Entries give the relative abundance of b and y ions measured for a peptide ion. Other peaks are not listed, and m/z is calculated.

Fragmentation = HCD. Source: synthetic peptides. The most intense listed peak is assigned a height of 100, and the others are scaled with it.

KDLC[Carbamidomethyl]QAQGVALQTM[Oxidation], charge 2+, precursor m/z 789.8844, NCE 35
{"mz": 166.053, "i": 80} y1,
{"mz": 244.129, "i": 3} b2,
{"mz": 267.101, "i": 100} y2,
{"mz": 357.213, "i": 5} b3,
{"mz": 395.159, "i": 13} y3,
{"mz": 422.703, "i": 1} b7++,
{"mz": 451.213, "i": 8} b8++,
{"mz": 500.748, "i": 4} b9++,
{"mz": 508.244, "i": 5} y4,
{"mz": 517.244, "i": 4} b4,
{"mz": 536.266, "i": 2} b10++,
{"mz": 579.281, "i": 3} y5,
{"mz": 645.302, "i": 6} b5,
{"mz": 716.340, "i": 10} b6,
{"mz": 735.371, "i": 2} y7,
{"mz": 844.398, "i": 10} b7,
{"mz": 901.420, "i": 13} b8,
{"mz": 1000.488, "i": 16} b9,
{"mz": 1071.525, "i": 18} b10,
{"mz": 1184.609, "i": 8} b11,
{"mz": 1312.668, "i": 4} b12

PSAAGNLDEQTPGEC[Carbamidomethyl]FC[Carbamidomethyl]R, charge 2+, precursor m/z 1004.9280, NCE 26
{"mz": 175.119, "i": 5} y1,
{"mz": 185.092, "i": 4} b2,
{"mz": 256.129, "i": 14} b3,
{"mz": 327.166, "i": 16} b4,
{"mz": 335.150, "i": 6} y2,
{"mz": 384.188, "i": 4} b5,
{"mz": 482.218, "i": 9} y3,
{"mz": 498.231, "i": 10} b6,
{"mz": 611.315, "i": 13} b7,
{"mz": 642.249, "i": 15} y4,
{"mz": 642.261, "i": 15} y10++,
{"mz": 726.342, "i": 20} b8,
{"mz": 771.291, "i": 2} y5,
{"mz": 813.338, "i": 1} y13++,
{"mz": 828.313, "i": 5} y6,
{"mz": 841.849, "i": 1} y14++,
{"mz": 855.384, "i": 7} b9,
{"mz": 877.367, "i": 2} y15++,
{"mz": 912.886, "i": 5} y16++,
{"mz": 925.365, "i": 100} y7,
{"mz": 956.402, "i": 2} y17++,
{"mz": 983.443, "i": 14} b10,
{"mz": 1026.413, "i": 28} y8,
{"mz": 1084.491, "i": 19} b11,
{"mz": 1154.472, "i": 11} y9,
{"mz": 1181.543, "i": 1} b12,
{"mz": 1283.514, "i": 14} y10,
{"mz": 1367.607, "i": 3} b14,
{"mz": 1398.541, "i": 18} y11,
{"mz": 1511.625, "i": 7} y12,
{"mz": 1527.638, "i": 1} b15,
{"mz": 1625.668, "i": 3} y13,
{"mz": 1682.690, "i": 6} y14,
{"mz": 1753.727, "i": 2} y15,
{"mz": 1824.764, "i": 1} y16

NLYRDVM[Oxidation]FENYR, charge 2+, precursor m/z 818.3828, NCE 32
{"mz": 175.119, "i": 100} y1,
{"mz": 228.134, "i": 54} b2,
{"mz": 338.182, "i": 28} y2,
{"mz": 391.198, "i": 20} b3,
{"mz": 452.225, "i": 66} y3,
{"mz": 547.299, "i": 26} b4,
{"mz": 581.268, "i": 21} y4,
{"mz": 662.326, "i": 70} b5,
{"mz": 704.819, "i": 11} y10++,
{"mz": 728.336, "i": 33} y5,
{"mz": 761.394, "i": 36} b6,
{"mz": 875.372, "i": 12} y6,
{"mz": 908.429, "i": 16} b7,
{"mz": 974.440, "i": 21} y7,
{"mz": 1089.467, "i": 22} y8,
{"mz": 1184.541, "i": 23} b9,
{"mz": 1298.583, "i": 16} b10,
{"mz": 1461.647, "i": 11} b11

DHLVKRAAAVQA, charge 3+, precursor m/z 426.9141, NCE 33
{"mz": 218.114, "i": 4} y2,
{"mz": 253.093, "i": 100} b2,
{"mz": 366.177, "i": 32} b3,
{"mz": 375.224, "i": 1} b6++,
{"mz": 410.743, "i": 1} b7++,
{"mz": 446.262, "i": 13} b8++,
{"mz": 465.246, "i": 5} b4,
{"mz": 481.780, "i": 65} b9++,
{"mz": 531.314, "i": 35} b10++,
{"mz": 582.354, "i": 1} y11++,
{"mz": 595.344, "i": 2} b11++,
{"mz": 749.442, "i": 1} b6,
{"mz": 820.479, "i": 1} b7,
{"mz": 891.516, "i": 1} b8,
{"mz": 962.553, "i": 5} b9,
{"mz": 1061.621, "i": 1} b10

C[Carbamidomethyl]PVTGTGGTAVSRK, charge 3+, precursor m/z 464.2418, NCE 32
{"mz": 147.113, "i": 26} y1,
{"mz": 245.161, "i": 14} y4++,
{"mz": 258.091, "i": 19} b2,
{"mz": 280.679, "i": 24} y5++,
{"mz": 331.203, "i": 13} y6++,
{"mz": 357.159, "i": 30} b3,
{"mz": 388.225, "i": 16} y8++,
{"mz": 390.246, "i": 66} y3,
{"mz": 438.749, "i": 14} y9++,
{"mz": 467.259, "i": 37} y10++,
{"mz": 489.314, "i": 100} y4,
{"mz": 517.783, "i": 73} y11++,
{"mz": 560.352, "i": 64} y5,
{"mz": 567.317, "i": 24} y12++,
{"mz": 615.844, "i": 26} y13++,
{"mz": 661.399, "i": 10} y6,
{"mz": 730.319, "i": 21} b8,
{"mz": 775.442, "i": 17} y8

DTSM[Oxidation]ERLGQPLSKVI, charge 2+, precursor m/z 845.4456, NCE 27
{"mz": 132.102, "i": 1} y1,
{"mz": 217.082, "i": 1} b2,
{"mz": 231.170, "i": 3} y2,
{"mz": 359.265, "i": 10} y3,
{"mz": 446.297, "i": 8} y4,
{"mz": 517.732, "i": 5} b9++,
{"mz": 566.259, "i": 6} b10++,
{"mz": 622.801, "i": 6} b11++,
{"mz": 656.434, "i": 14} y6,
{"mz": 666.317, "i": 8} b12++,
{"mz": 730.364, "i": 11} b13++,
{"mz": 736.293, "i": 4} b6,
{"mz": 737.408, "i": 3} y13++,
{"mz": 779.898, "i": 100} b14++,
{"mz": 787.932, "i": 18} y14++,
{"mz": 841.514, "i": 1} y8,
{"mz": 849.377, "i": 3} b7,
{"mz": 906.399, "i": 4} b8,
{"mz": 1034.457, "i": 37} b9,
{"mz": 1244.594, "i": 17} b11,
{"mz": 1331.626, "i": 10} b12